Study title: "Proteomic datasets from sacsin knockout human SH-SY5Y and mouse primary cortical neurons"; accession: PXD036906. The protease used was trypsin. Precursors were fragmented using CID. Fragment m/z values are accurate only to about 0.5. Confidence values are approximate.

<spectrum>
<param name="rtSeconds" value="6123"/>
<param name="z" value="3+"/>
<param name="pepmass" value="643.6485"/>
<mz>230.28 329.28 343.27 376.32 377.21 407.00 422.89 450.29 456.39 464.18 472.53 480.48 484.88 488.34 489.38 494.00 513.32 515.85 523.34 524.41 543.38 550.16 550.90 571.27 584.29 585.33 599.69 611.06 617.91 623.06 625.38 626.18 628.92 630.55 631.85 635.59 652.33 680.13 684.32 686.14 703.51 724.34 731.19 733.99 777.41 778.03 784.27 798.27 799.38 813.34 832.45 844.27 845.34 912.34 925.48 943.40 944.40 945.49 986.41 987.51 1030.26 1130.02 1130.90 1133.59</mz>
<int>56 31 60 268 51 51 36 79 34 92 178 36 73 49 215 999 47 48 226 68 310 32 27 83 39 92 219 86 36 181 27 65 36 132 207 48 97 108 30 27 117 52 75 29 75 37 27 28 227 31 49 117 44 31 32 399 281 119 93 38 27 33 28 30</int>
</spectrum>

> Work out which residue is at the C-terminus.
Residue: lysine (K).

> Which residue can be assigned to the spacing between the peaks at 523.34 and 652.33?
A residue mass of 129.04, that of glutamate (E), matches the observed gap of 128.99.

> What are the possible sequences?
QDVDLC(cam)LVSSC(cam)EFK(tmt)
Confidence in the match: 0.99
Also possible: n/a

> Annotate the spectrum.
494.00: y6²⁺; 943.40: b8; 543.38: y7²⁺; 944.40: b8 isotope; 376.32: y1; 523.34: y2; 599.69: y8²⁺; 472.53: b8²⁺; 844.27: b7; 680.13: y9²⁺; 652.33: y3; 986.41: y6; 571.27: b5; 450.29: y5²⁺; 777.41: b13²⁺; 731.19: b6; 524.41: y2 isotope; 377.21: y1 isotope; 515.85: b9²⁺; 845.34: b7 isotope; 987.51: y6 isotope; 550.16: b10-H2O²⁺

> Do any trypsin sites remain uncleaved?
No site was missed.